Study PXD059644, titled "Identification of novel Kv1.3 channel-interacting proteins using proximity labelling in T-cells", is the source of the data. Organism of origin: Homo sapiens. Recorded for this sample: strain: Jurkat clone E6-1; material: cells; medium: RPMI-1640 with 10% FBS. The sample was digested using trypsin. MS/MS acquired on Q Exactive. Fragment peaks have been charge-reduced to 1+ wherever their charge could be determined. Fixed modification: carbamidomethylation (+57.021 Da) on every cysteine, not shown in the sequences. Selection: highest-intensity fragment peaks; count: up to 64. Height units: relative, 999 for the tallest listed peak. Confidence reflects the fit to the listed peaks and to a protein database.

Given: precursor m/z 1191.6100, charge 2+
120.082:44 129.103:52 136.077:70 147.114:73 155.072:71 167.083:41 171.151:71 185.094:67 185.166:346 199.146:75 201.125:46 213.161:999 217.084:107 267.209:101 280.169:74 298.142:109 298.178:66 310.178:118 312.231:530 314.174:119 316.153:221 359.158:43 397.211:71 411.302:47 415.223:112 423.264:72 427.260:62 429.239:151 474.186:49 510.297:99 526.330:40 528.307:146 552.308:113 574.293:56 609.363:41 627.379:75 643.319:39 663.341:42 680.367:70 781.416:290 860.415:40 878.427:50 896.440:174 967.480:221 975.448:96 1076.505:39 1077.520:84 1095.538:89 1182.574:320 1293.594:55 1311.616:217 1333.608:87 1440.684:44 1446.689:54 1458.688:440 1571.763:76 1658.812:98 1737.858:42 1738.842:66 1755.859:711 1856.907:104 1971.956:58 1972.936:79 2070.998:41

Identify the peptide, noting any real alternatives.
1) VLVVDTPSIFESQADTQELYK, 99%

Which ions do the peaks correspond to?
213.16 -> b2+, 1755.86 -> y15+, 312.23 -> b3+, 1458.69 -> y12+, 185.17 -> a2+, 1182.57 -> y10+, 781.42 -> y6+, 316.15 -> int(VDT), 967.48 -> y8+, 1311.62 -> y11+, 896.44 -> y7+, 314.17 -> int(VVD), 310.18 -> y2+, 552.31 -> y4+, 415.22 -> int(VVDT), 298.14 -> int(VDT-H2O), 217.08 -> int(DT), 1856.91 -> y16+, 1658.81 -> y14+, 1095.54 -> y9+, 1571.76 -> y13+, 199.15 -> int(VV), 627.38 -> b6+, 280.17 -> int(PSI-H2O), 147.11 -> y1+, 423.26 -> y3+, 171.15 -> int(VV-CO), 680.37 -> y5+, 136.08 -> Imm-Y, 185.09 -> int(PS), 1738.84 -> y15-NH3+, 298.18 -> int(PSI), 427.26 -> int(LVVD), 574.29 -> int(PSIFE), 129.10 -> y1-H2O+, 878.43 -> y15++, 474.19 -> int(DTQE), 411.30 -> b4+, 201.13 -> int(SI), 120.08 -> Imm-F, 1440.68 -> y12-H2O+, 359.16 -> int(TQE), 663.34 -> y5-NH3+, 1737.86 -> y15-H2O+, 2071.00 -> y18+, 609.36 -> b6-H2O+, 167.08 -> int(PS-H2O), 526.33 -> b5+

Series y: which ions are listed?
y1, y2, y3, y4, y5, y6, y7, y8, y9, y10, y11, y12, y13, y14, y15, y16 and y18.

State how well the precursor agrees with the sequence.
Theory gives m/z 1191.6074; the error is then +2.2 ppm.